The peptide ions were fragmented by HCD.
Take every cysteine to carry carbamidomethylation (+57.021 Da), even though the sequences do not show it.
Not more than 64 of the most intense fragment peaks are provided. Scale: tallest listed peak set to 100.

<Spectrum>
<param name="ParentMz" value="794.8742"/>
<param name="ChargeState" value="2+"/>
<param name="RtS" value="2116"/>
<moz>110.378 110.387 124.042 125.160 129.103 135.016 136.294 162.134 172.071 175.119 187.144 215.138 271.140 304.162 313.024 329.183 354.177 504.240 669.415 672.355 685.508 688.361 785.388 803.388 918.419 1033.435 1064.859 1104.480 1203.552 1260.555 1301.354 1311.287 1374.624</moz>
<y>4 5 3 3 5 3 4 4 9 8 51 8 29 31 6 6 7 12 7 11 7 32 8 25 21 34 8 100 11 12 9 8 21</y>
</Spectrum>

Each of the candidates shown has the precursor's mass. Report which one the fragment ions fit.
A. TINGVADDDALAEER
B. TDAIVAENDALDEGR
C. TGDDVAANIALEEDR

Pick A, TINGVADDDALAEER.

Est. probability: 99%
Annotated peaks: int(NG) = 172.071; y1 = 175.119; a2 = 187.144; b2 = 215.138; int(NGV) = 271.140; y2 = 304.162; b3 = 329.183; y4 = 504.240; y6 = 688.361; y7-H2O = 785.388; y7 = 803.388; y8 = 918.419; y9 = 1033.435; y10 = 1104.480; y11 = 1203.552; y12 = 1260.555; y13 = 1374.624